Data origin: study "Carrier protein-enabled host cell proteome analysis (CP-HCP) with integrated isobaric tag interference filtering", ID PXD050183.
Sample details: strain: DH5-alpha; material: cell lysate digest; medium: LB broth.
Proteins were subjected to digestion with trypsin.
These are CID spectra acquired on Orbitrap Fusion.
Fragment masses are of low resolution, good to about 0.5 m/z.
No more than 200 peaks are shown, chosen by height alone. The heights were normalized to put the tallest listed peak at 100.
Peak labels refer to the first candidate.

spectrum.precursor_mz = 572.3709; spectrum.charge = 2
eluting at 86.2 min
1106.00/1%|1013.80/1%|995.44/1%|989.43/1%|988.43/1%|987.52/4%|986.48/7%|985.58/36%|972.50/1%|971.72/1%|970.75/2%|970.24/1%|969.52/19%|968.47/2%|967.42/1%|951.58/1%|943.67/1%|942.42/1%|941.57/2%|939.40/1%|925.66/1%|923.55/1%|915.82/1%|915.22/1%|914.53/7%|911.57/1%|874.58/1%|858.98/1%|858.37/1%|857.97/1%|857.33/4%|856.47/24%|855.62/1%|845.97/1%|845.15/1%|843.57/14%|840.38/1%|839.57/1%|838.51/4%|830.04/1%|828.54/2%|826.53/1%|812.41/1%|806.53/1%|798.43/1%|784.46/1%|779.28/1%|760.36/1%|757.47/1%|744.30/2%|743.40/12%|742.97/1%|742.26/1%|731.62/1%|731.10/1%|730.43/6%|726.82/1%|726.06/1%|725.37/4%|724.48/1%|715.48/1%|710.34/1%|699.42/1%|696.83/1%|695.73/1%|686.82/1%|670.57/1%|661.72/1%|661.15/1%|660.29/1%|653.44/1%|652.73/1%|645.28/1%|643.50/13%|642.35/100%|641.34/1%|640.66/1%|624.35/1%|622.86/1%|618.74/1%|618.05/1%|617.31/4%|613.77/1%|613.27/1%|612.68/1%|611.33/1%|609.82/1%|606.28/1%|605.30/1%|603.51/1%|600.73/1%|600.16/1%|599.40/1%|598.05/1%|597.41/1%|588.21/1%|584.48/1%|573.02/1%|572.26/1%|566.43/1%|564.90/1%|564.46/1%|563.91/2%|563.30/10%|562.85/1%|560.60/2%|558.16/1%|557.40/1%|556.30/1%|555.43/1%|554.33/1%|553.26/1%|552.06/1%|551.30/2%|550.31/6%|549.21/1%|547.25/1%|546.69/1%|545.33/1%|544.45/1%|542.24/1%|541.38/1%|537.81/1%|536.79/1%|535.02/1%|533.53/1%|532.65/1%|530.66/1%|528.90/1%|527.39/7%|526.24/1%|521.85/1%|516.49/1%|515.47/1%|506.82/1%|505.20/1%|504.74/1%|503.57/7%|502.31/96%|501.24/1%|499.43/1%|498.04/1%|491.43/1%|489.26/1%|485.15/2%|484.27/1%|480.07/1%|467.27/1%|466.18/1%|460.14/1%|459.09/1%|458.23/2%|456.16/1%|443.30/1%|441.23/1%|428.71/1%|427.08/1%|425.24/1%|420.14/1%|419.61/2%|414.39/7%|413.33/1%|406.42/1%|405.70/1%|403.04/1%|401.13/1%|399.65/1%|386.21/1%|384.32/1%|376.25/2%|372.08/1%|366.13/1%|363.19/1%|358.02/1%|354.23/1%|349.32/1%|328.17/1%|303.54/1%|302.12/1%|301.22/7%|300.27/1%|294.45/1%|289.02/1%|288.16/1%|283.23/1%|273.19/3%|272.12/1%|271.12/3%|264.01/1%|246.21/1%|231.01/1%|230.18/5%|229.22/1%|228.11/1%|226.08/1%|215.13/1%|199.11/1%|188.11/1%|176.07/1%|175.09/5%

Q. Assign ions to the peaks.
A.
mz,ion
175.09,y1 +R
502.31,y4 +TLL
617.31,y5 +D
730.43,y6 +L
843.57,y7 +L
301.22,b1 +[+229.1629]-A
414.39,b2 +L
527.39,b3 +L
642.35,b4 +D
743.40,b5 +T
856.47,b6 +L
969.52,b7 +L
271.12,y2-NH3
725.37,b5-H2O
838.51,b6-H2O
273.19,a1
828.54,a6
563.30,prec-H2O 2+
643.50,b4 13C
744.30,b5 13C
839.57,b6-H2O 13C
857.33,b6 13C

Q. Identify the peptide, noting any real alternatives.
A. [+229.1629]-ALLDTLLR (99%)

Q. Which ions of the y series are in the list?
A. y1, y4, y5, y6 and y7.

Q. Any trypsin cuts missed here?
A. Zero missed sites.

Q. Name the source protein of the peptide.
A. ATP synthase gamma chain (atpG, P0ABA8), residues 214 to 221.

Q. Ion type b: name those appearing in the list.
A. b1, b2, b3, b4, b5, b6 and b7.